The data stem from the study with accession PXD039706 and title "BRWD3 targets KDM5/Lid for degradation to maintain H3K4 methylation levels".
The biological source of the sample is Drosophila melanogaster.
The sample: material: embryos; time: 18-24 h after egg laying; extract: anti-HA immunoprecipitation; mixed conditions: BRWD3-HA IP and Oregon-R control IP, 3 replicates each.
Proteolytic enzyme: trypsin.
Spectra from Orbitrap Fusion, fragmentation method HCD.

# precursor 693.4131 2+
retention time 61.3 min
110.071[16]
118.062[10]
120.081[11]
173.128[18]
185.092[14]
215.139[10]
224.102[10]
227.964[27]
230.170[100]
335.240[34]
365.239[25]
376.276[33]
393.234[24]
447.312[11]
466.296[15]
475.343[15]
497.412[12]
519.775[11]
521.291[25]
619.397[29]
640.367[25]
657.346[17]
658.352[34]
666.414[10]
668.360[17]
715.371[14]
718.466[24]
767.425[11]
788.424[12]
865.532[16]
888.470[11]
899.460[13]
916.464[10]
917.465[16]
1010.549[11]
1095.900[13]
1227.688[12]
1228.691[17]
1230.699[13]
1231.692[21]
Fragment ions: 230.170 -> intact tag; 376.276 -> y1; 619.397 -> y4; 365.239 -> a1; 521.291 -> b2; 640.367 -> a3; 393.234 -> b1; 718.466 -> y5; 668.360 -> b3; 865.532 -> y6; 475.343 -> y2; 767.425 -> b4; 120.081 -> immonium F; 1010.549 -> b7
Assignment: (+229.16)-YQFVGSVK(+229.16) 99%
Modified residues: a TMT 6/10/11-plex tag on the N-terminus and a TMT 6/10/11-plex tag on K8 | Chemical formula: C60[13C]8H106N12[15N]2O16 | Monoisotopic mass: 1384.8120 Da | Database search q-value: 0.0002 | Neutral mass: 1384.812 Da | Order taken from the database: G5-S6